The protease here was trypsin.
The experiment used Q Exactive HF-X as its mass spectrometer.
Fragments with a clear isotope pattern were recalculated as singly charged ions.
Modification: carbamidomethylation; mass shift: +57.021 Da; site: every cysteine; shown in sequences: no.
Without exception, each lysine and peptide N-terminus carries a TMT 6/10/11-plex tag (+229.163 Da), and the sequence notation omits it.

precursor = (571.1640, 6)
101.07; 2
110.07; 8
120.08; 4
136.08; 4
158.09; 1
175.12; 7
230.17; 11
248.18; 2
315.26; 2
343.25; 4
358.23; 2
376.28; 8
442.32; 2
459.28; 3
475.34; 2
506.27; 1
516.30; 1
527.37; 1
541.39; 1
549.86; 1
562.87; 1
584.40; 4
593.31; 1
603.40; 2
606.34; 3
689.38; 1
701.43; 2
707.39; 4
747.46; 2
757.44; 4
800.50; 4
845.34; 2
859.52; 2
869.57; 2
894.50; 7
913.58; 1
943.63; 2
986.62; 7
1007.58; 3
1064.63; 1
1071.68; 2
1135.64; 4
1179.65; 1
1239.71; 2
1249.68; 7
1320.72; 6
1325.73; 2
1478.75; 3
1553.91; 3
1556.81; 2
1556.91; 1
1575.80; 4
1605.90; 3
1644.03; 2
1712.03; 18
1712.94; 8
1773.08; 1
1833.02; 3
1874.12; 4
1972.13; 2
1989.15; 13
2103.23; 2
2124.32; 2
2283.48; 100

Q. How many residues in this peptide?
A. Length: 24 residues.

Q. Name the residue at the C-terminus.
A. Arginine, R.

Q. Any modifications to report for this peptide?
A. The answer is no.

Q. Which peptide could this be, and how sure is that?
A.
1. QASIQHIQNAIDTEKSQQALVQKR (0.99)

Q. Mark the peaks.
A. Q immonium (101.07); H immonium (110.07); y1-NH3 (158.09); y1 (175.12); tag ion (230.17); b1 (358.23); b3 (516.30); b5 (757.44); b6 (894.50); y6 (943.63); b7 (1007.58); y7 (1071.68); b8 (1135.64); b9 (1249.68); b10 (1320.72); y10 (1644.03); y11 (1773.08); y12 (1874.12); y13-NH3 (1972.13); y13 (1989.15)

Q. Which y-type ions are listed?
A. y1, y6, y7, y10, y11, y12 and y13.

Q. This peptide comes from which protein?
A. ATP synthase peripheral stalk subunit b, mitochondrial (ATP5PB, P24539), residues 140 to 163.

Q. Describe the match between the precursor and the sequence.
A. The theoretical value, m/z 571.1641, yields a relative error of -0.2 ppm.

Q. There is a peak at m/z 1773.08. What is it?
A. m/z 1773.08 corresponds to y11, i.e. the last 11 residues (EKSQQALVQKR), charge 1+.